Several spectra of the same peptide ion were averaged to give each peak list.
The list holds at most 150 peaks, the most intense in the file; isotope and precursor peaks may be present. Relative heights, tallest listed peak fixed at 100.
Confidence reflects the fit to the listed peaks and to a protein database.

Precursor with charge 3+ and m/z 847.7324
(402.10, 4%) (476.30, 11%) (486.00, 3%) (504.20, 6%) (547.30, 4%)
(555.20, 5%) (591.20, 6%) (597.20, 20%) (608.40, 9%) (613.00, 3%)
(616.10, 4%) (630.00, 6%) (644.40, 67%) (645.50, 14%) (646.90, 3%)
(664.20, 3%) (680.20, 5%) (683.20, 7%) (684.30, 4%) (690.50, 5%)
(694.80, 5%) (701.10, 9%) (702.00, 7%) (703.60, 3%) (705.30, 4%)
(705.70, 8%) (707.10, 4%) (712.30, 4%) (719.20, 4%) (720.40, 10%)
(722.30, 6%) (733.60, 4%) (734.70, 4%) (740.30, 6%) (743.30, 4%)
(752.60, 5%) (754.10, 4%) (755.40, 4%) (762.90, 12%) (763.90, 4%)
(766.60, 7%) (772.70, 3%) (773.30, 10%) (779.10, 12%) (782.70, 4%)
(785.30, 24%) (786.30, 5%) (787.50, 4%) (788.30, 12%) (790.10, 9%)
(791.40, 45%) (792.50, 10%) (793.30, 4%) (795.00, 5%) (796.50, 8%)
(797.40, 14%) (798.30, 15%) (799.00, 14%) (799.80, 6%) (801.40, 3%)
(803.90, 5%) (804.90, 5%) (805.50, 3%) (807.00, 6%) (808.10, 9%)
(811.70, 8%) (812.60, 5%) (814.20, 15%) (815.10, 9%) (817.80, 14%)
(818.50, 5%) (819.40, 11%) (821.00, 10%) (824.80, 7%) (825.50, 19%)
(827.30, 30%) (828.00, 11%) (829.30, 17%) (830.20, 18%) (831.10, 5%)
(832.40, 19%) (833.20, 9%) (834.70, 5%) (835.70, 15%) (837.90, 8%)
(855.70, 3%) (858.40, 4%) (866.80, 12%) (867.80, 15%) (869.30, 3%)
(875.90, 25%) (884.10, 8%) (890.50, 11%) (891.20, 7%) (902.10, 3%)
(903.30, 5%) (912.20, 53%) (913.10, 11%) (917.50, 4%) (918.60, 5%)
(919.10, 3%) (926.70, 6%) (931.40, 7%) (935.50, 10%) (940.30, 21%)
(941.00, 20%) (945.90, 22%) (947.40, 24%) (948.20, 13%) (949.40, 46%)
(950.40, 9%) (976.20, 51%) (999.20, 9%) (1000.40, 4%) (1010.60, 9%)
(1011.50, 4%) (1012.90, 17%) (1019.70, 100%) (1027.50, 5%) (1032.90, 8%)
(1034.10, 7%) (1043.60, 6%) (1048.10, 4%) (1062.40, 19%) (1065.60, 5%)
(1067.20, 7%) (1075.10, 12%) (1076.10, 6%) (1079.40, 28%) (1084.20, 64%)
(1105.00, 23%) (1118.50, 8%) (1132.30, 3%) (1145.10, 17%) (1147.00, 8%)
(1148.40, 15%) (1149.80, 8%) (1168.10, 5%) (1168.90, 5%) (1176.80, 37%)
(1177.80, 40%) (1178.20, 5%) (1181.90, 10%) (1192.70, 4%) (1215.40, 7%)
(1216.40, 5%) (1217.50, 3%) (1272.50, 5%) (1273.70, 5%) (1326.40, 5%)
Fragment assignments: y4 at 476.30, y5 +A at 547.30, y6 +P at 644.40, y7 +F at 791.40, y8 +V at 890.50, y13^2+ at 705.70, y14^2+ +D at 762.90, y15^2+ +A at 798.30, y17^2+ +IN at 912.20, y18^2+ +A at 947.40, y19^2+ +G at 976.20, y20^2+ +S at 1019.70, y21^2+ +E at 1084.20, y23^2+ +GE at 1176.80, y23^3+ at 785.30, b5 at 504.20, b6 +S at 591.20, b9 +GAI at 832.40, b18^2+ at 875.90, b19^2+ +F at 949.40, y11^2+ or y17^3+ at 608.40, y6 isotope at 645.50, y7 isotope at 792.50
Top candidate: TSGEESGAINADHGPPMVFPAPFGR
ID confidence: near certain, 99%
Could also be: none
Mods: none
Elemental formula: C111H165N31O36S
Calculated monoisotopic mass: 2540.1754 Da
Intensity explained: 38%
Protein match: Probable ATP-citrate synthase subunit 2 (SPAC22A12.16, O13907)
Organism: Schizosaccharomyces pombe

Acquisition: The analysed material came from Schizosaccharomyces pombe. The method of fragmentation was CID. Fragments were measured at unit resolution, so match them within 0.5 m/z.